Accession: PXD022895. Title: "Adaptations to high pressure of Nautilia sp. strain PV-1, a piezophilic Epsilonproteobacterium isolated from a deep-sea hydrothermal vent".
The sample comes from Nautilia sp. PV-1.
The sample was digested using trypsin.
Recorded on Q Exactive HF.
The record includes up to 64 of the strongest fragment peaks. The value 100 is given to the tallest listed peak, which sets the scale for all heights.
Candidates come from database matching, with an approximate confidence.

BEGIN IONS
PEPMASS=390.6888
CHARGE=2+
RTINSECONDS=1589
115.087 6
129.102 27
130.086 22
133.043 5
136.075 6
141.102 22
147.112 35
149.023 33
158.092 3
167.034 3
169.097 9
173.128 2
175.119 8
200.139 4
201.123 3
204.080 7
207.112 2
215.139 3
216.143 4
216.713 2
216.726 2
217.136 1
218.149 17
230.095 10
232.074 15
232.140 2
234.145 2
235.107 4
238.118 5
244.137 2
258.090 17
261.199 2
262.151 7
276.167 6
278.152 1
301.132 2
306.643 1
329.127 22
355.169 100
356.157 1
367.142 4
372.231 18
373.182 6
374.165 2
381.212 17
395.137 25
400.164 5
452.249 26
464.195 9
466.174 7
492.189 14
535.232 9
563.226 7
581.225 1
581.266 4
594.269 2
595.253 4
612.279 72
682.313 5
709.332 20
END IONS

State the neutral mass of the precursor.
M = (m/z − 1.00728) × 2 = 779.363 Da.

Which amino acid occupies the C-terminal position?
K (lysine).

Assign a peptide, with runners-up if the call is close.
APC(+57.02)AYAK
ID confidence: 0.99

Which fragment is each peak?
147.112,y1
218.149,y2
381.212,y3
452.249,y4
612.279,y5
306.643,y5 2+
709.332,y6
355.169,y6 2+
169.097,b2
329.127,b3
400.164,b4
563.226,b5
129.102,y1-H2O
130.086,y1-NH3
200.139,y2-H2O
201.123,y2-NH3
595.253,y5-NH3
141.102,a2
301.132,a3
535.232,a5
204.080,int C(+57.02)A-CO
207.112,int AY-CO
230.095,int PC(+57.02)-CO
232.074,int C(+57.02)A
235.107,int AY
258.090,int PC(+57.02)
395.137,int C(+57.02)AY
466.174,int C(+57.02)AYA
492.189,int PC(+57.02)AY
133.043,C(cam) immonium
136.075,Y immonium